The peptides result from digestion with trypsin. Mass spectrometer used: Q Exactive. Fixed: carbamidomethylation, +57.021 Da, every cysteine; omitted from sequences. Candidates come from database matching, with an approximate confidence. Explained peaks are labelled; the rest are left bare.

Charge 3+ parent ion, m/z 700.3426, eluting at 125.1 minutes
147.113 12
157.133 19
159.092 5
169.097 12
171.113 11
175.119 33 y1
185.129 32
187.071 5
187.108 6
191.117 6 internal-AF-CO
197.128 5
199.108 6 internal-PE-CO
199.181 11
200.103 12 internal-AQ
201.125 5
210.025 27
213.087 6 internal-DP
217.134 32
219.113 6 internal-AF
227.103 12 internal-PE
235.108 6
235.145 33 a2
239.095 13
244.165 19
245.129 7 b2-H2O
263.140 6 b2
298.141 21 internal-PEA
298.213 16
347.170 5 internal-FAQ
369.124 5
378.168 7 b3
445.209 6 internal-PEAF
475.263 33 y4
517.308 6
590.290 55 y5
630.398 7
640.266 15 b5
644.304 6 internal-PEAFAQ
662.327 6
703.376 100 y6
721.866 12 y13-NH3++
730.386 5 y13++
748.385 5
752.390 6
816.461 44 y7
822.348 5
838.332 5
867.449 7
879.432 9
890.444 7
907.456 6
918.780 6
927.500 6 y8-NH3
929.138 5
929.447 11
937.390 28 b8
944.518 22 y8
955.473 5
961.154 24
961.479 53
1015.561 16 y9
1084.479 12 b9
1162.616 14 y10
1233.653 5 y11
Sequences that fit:
1) VYDFDPEAFAQIIDTAQR (99%)
Precursor error: +2.5 ppm
Cleavages seen: 12 of 17